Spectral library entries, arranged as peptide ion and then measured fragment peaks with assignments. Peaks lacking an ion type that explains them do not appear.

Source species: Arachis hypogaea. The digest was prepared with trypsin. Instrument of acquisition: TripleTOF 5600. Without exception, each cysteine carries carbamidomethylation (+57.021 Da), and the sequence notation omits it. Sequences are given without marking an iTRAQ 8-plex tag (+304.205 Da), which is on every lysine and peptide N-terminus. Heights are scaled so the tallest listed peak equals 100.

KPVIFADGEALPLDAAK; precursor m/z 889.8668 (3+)
{258.110, 39} internal-GEA
{305.211, 50} whole tag
{326.171, 30} internal-PLD
{451.319, 59} y1
{522.354, 29} y2
{593.388, 81} y3
{708.412, 43} y4
{737.517, 100} b1
{821.511, 17} y5
{905.629, 28} a3
{918.556, 26} y6
{933.629, 23} b3
{1018.719, 15} a4
{1031.651, 15} y7
{1046.705, 48} b4
{1193.793, 31} b5
{1264.805, 19} b6
{1379.842, 47} b7
{1436.891, 13} b8
{1565.907, 75} b9
{1636.951, 51} b10
Conf.: 99%

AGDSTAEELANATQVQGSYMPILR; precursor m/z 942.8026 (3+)
{136.074, 30} imm. Y
{158.093, 31} y1-NH3
{175.120, 73} y1
{288.204, 37} y2
{376.254, 34} b1
{405.274, 19} a2
{433.264, 21} b2
{481.315, 36} y4-NH3
{548.304, 18} b3
{617.320, 16} b4-H2O
{629.373, 36} y5
{736.378, 33} b5
{792.435, 18} y6
{879.463, 18} y7
{936.459, 100} b7
{936.499, 46} y8
{1047.480, 18} b8-H2O
{1064.572, 67} y9
{1065.500, 40} b8
{1163.614, 27} y10
{1178.571, 24} b9
{1249.617, 29} b10
{1274.654, 25} y11-NH3
{1392.727, 17} y12
Conf.: 99%

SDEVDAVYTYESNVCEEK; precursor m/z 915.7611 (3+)
{136.077, 87} imm. Y
{202.083, 7} internal-SN
{262.087, 4} internal-CE-CO
{290.082, 7} internal-CE
{293.116, 15} internal-YE
{301.151, 6} internal-SNV
{392.252, 6} b1
{394.162, 7} internal-TYE
{419.125, 4} internal-CEE
{489.252, 6} b2-H2O
{507.270, 30} b2
{557.226, 5} internal-YTYE
{562.339, 7} y2-H2O
{580.358, 24} y2
{636.307, 51} b3
{691.392, 7} y3-H2O
{707.387, 6} a4
{735.388, 22} b4
{832.396, 6} b5-H2O
{850.414, 84} b5
{869.430, 33} y4
{921.457, 59} b6
{968.510, 12} y5
{1002.488, 6} b7-H2O
{1020.505, 100} b7
{1082.534, 5} y6
{1169.569, 15} y7
{1183.581, 4} b8
{1266.619, 12} b9-H2O
{1281.578, 6} y8-NH3
{1284.647, 6} b9
Conf.: 99%

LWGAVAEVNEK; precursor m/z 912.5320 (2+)
{305.212, 55} whole tag
{390.304, 21} a1
{418.293, 100} b1
{451.310, 88} y1
{604.362, 40} b2
{661.388, 20} b3
{732.425, 29} b4
{793.462, 13} y4
{831.491, 36} b5
{903.539, 13} prec-H2O(2+)
{904.501, 13} y5-H2O
{993.529, 16} y6
{1031.602, 30} b7
{1092.619, 18} y7
{1130.670, 16} b8
{1244.702, 13} b9
{1406.760, 19} y10
Conf.: 99%